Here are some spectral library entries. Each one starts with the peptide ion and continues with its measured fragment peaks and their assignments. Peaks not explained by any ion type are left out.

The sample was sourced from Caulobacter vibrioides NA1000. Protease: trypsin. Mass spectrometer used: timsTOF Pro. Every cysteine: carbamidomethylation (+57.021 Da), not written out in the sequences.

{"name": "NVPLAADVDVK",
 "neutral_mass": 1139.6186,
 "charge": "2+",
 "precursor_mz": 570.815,
 "m_z": [211.142, 228.173, 282.178, 330.129, 401.163, 460.273, 468.242, 575.297, 646.345, 717.377, 830.471, 927.513],
 "rel_int": [0.023, 0.025, 0.031, 0.023, 0.018, 0.034, 0.058, 0.047, 0.078, 0.297, 0.102, 1.000],
 "ann": ["internal-PL", "y2-H2O", "internal-PLA", "internal-DVD", "internal-ADVD", "y4", "internal-PLAAD", "y5", "y6", "y7", "y8", "y9"]}
Probability correct: 0.99